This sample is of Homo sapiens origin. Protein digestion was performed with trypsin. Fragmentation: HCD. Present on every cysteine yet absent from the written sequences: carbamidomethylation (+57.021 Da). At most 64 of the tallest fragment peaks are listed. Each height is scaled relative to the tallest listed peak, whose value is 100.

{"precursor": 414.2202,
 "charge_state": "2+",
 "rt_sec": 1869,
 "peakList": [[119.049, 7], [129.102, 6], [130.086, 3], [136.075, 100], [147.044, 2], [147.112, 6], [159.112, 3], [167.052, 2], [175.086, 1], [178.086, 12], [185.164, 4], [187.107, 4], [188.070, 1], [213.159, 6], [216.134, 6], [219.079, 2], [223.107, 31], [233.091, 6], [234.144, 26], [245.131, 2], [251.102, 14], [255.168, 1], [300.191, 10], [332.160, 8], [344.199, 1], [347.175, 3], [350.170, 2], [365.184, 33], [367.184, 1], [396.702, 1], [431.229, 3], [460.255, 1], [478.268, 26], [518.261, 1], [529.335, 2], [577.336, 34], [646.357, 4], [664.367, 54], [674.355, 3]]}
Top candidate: YSVIMSK, 0.99
Modified residues: none
Monoisotopic mass: 826.4259 Da
Matched intensity: 92%
Cleavages seen: 6 of 6
Protein: Olfactory receptor 2S2 (OR2S2, Q9NQN1)
Protein positions: 133-139
Protein's organism: Homo sapiens
Precursor neutral mass: 826.426 Da
Peak annotations:
147.11: y1
234.14: y2
365.18: y3
478.27: y4
577.34: y5
664.37: y6
251.10: b2
350.17: b3
129.10: y1-H2O
130.09: y1-NH3
216.13: y2-H2O
347.18: y3-H2O
460.26: y4-H2O
646.36: y6-H2O
233.09: b2-H2O
332.16: b3-H2O
223.11: a2
159.11: SV-CO internal
185.16: VI-CO internal
187.11: SV internal
213.16: VI internal
219.08: MS internal
245.13: IM internal
300.19: SVI internal
344.20: VIM internal
431.23: SVIM internal
136.08: immonium Y